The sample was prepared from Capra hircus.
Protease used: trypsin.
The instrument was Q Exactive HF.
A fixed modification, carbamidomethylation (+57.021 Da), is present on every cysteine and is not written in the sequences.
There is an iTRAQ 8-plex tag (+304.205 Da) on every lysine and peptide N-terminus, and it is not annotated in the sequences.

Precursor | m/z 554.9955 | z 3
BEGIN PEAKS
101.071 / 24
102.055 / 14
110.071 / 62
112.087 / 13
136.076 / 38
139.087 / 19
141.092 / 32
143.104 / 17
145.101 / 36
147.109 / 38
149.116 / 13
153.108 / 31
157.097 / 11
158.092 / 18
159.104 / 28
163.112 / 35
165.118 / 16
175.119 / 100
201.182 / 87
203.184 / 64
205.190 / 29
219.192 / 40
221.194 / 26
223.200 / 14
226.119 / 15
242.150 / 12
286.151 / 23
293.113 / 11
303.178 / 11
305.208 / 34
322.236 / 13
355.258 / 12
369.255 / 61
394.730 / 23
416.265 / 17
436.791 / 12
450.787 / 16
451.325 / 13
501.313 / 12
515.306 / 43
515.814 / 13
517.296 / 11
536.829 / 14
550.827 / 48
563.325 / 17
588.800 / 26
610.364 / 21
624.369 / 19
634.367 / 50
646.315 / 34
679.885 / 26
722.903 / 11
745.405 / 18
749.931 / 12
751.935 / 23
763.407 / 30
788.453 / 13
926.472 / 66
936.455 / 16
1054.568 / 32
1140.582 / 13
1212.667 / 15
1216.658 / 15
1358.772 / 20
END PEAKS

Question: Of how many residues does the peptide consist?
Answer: Its length is 8 residues.

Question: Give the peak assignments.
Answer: y1 +R = 175.119, y2 +Q = 303.178, y3 +L = 416.265, y4 +F = 563.325, y5 +A = 634.367, y6 +E = 763.407, y7 +Y = 926.472, b1^2 +K = 369.255, b2^2 +Y = 450.787, b3^2 +E = 515.306, b4^2 +A = 550.827, b5^2 +F = 624.369, y1-NH3 = 158.092, y2-NH3 = 286.151, y6-H2O = 745.405, immonium Q = 101.071, immonium E = 102.055, immonium R-NH3 = 112.087, immonium Y = 136.076

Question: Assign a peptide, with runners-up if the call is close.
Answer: KYEAFLQR
Confidence: 0.99